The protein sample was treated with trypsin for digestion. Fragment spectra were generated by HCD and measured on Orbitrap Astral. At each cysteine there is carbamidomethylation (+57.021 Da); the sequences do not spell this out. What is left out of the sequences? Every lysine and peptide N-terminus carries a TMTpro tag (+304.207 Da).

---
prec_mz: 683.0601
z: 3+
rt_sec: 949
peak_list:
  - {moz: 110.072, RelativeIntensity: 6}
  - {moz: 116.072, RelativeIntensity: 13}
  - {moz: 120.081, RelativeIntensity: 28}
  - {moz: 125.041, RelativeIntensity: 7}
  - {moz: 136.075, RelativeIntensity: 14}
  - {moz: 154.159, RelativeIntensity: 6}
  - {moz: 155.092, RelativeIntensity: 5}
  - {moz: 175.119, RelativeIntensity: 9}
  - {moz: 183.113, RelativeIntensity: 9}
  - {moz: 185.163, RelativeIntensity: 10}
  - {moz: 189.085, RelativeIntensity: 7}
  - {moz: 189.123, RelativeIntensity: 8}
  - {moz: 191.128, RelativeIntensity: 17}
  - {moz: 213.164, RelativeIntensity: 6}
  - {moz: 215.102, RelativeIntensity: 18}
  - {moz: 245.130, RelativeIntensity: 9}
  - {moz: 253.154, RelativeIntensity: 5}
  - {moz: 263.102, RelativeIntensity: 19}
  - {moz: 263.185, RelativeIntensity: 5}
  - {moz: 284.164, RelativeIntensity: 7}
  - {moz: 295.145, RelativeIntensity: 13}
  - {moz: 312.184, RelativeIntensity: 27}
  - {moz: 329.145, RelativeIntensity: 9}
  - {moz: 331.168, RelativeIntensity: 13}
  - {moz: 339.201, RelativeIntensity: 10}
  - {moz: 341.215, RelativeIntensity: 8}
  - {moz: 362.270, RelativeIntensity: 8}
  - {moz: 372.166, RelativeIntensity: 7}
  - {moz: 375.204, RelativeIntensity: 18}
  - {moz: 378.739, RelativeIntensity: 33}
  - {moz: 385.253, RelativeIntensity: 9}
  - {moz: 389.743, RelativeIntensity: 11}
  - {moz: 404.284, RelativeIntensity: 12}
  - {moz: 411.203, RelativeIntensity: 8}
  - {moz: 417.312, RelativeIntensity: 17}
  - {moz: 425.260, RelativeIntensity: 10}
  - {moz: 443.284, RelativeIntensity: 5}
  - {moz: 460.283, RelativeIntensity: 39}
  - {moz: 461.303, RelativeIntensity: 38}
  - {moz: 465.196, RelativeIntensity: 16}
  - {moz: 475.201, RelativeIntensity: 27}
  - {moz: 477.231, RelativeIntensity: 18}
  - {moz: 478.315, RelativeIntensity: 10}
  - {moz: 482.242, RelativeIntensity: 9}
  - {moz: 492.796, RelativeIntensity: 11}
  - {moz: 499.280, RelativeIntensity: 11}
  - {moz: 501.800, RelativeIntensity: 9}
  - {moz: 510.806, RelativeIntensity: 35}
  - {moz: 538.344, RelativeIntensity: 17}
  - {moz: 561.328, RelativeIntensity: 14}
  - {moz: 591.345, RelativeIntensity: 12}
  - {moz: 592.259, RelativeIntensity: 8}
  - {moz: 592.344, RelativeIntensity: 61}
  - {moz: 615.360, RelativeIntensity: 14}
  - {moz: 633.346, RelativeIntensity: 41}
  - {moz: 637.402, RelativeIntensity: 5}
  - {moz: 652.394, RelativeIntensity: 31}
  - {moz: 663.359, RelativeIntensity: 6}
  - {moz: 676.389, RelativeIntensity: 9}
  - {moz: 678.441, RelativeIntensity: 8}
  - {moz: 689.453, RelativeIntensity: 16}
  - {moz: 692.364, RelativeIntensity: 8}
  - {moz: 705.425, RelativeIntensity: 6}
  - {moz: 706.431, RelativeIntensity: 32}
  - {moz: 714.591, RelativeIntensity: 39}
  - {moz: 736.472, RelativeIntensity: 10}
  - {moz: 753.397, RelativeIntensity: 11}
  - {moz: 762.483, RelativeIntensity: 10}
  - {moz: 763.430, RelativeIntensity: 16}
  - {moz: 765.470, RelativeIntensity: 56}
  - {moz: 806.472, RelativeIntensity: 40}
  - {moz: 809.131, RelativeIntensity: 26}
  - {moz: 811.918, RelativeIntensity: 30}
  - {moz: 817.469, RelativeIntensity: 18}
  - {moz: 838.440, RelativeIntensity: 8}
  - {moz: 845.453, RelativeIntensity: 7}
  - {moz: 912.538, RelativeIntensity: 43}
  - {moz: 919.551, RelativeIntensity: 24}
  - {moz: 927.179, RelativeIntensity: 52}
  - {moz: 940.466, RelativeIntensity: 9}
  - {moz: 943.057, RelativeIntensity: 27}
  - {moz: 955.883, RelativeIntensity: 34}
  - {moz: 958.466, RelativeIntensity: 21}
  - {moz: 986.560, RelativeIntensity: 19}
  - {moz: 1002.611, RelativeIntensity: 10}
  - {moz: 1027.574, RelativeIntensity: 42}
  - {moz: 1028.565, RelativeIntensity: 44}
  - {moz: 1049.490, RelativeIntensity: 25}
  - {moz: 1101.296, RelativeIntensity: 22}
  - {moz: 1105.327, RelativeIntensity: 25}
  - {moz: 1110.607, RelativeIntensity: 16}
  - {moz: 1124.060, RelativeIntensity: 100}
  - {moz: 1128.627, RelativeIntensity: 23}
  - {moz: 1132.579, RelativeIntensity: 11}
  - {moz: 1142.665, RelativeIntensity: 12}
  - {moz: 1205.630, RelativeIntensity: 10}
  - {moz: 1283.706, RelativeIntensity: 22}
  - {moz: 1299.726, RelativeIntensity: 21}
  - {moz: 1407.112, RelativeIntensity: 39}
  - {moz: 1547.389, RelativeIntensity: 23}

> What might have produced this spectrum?
VGMLTITDFINILHR, 99%

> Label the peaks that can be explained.
110.072 (immonium H) | 120.081 (immonium F) | 175.119 (y1) | 341.215 (int. INI) | 375.204 (int. FIN) | 404.284 (b1) | 425.260 (y3) | 461.303 (b2) | 477.231 (int. ITDF) | 538.344 (y4) | 592.344 (b3) | 652.394 (y5) | 663.359 (y11-NH3²⁺) | 705.425 (b4) | 765.470 (y6) | 806.472 (b5) | 912.538 (y7) | 919.551 (b6) | 1027.574 (y8) | 1110.607 (y9-H2O) | 1128.627 (y9)

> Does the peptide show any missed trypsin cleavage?
It has none.

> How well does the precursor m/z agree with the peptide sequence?
Calculated m/z 683.0613 implies an error of -1.8 ppm.

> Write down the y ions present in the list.
y1, y3, y4, y5, y6, y7, y8 and y9.